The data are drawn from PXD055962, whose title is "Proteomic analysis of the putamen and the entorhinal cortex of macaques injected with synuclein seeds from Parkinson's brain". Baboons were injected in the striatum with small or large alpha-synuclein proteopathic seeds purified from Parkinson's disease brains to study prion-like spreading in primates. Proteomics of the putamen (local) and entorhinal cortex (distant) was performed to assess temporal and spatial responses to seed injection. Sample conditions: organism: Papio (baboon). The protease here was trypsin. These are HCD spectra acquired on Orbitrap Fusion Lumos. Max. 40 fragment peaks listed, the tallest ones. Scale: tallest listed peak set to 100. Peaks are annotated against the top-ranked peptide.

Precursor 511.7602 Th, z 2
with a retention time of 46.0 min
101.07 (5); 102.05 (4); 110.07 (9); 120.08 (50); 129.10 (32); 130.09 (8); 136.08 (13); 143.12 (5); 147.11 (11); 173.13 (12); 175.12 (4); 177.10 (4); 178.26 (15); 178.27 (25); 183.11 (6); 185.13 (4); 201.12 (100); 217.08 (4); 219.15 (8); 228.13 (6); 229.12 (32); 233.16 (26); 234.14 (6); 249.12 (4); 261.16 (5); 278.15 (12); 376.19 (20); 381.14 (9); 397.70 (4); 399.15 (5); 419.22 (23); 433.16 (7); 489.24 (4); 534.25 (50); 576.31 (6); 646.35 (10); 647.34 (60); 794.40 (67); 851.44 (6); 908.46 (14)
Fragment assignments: a2 201.12 | y7 794.40 | y6 647.34 | imm(F) 120.08 | y5 534.25 | b2 229.12 | y1-H2O 129.10 | LF-CO internal 233.16 | y4 419.22 | b3 376.19 | y1 147.11 | y1-NH3 130.09 | y2 234.14 | LF internal 261.16 | imm(Q) 101.07 | y7++ 397.70
Putative IDs: {"DLFIDGQSK": "very high, 99%"}
Elemental formula: C45H71N11O16 | Monoisotopic mass: 1021.5080 Da | Matched intensity: 72% | Cleavages seen: 6 of 8 | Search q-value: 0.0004 | From protein: Neurexin-1 (NRXN1, A0A2I3N6C4) | Observed mass: 1021.506 Da | Order not fixed by the main ion series: D1-L2, G6-Q7